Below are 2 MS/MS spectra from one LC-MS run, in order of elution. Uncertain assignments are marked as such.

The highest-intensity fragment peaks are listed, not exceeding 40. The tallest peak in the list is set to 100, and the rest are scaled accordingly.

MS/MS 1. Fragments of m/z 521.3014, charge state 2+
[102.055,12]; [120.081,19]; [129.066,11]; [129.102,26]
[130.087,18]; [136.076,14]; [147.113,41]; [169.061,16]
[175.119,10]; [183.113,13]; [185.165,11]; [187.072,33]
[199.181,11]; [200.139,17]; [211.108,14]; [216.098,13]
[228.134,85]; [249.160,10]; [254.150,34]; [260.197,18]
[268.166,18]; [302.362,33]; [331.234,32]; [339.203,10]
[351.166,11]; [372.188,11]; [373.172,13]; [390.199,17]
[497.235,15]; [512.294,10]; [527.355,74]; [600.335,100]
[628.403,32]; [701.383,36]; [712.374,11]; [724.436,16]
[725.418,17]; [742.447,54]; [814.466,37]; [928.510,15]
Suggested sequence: INLTPIQDK (high, 99%)
Modified residues: none
Explained intensity: 45%
Order taken from the database: P5-I6, Q7-D8
Peak annotations: 129.102 y1-H2O, 130.087 y1-NH3, 147.113 y1, 200.139 a2, 211.108 b2-NH3, 228.134 b2, 339.203 PIQ internal, 372.188 y3-H2O, 373.172 y3-NH3, 390.199 y3, 512.294 p-H2O^2+, 600.335 y5, 701.383 y6, 814.466 y7, 928.510 y8

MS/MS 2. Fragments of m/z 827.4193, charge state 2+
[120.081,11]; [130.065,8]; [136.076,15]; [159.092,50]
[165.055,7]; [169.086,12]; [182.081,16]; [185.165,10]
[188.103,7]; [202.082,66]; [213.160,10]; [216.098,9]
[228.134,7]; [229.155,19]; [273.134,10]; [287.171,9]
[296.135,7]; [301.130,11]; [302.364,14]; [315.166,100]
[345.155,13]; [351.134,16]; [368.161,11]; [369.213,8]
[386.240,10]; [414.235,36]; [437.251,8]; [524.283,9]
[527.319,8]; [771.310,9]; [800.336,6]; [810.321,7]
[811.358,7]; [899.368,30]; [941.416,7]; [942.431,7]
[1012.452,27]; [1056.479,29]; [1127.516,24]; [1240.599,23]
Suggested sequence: unidentified

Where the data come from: Sample source (organism): Legionella pneumophila. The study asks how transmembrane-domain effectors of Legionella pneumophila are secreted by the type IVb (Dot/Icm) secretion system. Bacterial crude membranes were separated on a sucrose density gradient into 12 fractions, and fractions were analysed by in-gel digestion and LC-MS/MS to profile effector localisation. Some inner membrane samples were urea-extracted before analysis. Digestion was done with trypsin. Acquisition details: instrument Q Exactive, fragmentation HCD.